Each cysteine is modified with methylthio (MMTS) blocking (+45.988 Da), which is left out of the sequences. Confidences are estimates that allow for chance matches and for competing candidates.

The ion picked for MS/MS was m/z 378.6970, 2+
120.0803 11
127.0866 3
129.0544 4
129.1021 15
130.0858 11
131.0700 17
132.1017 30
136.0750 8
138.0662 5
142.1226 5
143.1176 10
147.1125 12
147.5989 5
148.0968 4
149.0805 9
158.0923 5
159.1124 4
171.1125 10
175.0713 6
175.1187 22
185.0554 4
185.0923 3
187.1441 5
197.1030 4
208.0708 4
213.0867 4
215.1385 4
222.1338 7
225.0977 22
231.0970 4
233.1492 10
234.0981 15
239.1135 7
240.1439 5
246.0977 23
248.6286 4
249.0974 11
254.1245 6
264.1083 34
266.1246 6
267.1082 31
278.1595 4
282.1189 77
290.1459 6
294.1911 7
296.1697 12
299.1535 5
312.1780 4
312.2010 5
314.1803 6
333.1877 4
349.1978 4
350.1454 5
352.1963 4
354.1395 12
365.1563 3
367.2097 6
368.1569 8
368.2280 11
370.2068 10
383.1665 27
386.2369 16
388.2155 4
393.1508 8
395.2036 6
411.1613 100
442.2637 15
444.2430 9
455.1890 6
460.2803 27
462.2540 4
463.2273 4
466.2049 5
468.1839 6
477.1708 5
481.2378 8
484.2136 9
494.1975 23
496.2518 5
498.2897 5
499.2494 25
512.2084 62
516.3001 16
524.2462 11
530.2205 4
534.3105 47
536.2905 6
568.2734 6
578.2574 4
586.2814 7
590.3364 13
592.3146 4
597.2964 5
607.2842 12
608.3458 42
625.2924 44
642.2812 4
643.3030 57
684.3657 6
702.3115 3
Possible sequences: {"IGSHETL": "99%"}
Theoretical neutral mass: 755.3814 Da; Error: -2.5 ppm; Matched intensity: 20%; Backbone bonds with an ion: 6 of 6; Observed mass: 755.379 Da; Cleavage: one end was not made by the enzyme
Ion assignments:
132.1017 y1
143.1176 a2
171.1125 b2
215.1385 y2-H2O
233.1492 y2
367.2097 a4
395.2036 b4
481.2378 y4-H2O
496.2518 a5
499.2494 y4
524.2462 b5
568.2734 y5-H2O
586.2814 y5
597.2964 a6
607.2842 b6-H2O
625.2924 b6
643.3030 y6

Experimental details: Sample source (organism): Marchantia polymorpha. Proteins were cut into peptides with trypsin. Acquisition: HCD on Orbitrap Exploris 480.